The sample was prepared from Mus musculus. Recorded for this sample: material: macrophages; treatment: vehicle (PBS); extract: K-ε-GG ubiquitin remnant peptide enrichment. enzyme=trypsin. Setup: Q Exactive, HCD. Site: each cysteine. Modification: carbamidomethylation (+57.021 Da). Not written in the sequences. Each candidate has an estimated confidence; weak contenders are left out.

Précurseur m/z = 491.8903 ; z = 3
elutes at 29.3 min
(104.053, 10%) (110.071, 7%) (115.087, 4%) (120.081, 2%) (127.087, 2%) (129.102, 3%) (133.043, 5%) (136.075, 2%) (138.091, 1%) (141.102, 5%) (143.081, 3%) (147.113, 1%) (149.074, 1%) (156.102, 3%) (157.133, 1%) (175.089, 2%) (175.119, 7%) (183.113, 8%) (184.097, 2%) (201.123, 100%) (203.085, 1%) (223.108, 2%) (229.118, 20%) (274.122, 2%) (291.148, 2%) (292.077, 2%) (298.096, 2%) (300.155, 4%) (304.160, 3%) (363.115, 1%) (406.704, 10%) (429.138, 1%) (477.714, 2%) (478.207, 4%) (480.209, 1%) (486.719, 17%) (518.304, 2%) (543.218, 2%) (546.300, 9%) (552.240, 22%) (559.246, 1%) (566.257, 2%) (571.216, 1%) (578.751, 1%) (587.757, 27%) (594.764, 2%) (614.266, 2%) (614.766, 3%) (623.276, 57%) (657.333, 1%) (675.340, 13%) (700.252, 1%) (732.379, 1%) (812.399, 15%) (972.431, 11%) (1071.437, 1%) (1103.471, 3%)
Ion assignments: imm. M 104.05; imm. H 110.07; internal AA-CO 115.09; imm. C(cam) 133.04; internal AA 143.08; internal AM-CO 175.09; y1 175.12; a2 201.12; internal AM 203.09; b2 229.12; internal AAM 274.12; internal MC 292.08; internal CH 298.10; b3 300.16; y2 304.16; internal AMC 363.12; y5^2 406.70; internal MCH 429.14; y6-H2O^2 477.71; y6-NH3^2 478.21; y6^2 486.72; y3 546.30; y7^2 552.24; y8-H2O^2 578.75; y8^2 587.76; y9-H2O^2 614.27; y9-NH3^2 614.77; y9^2 623.28; y4-H2O 657.33; y4 675.34; y5 812.40; y6 972.43; y7 1103.47
Rank 1: DLAAMCHEK[GG]ER
Confidence: secure
Calculated monoisotopic mass: 1472.6500 Da
Precursor error: -0.7 ppm
Share of listed intensity explained: 88%
Backbone bonds with an ion: 9 of 10
Precursor neutral mass: 1472.649 Da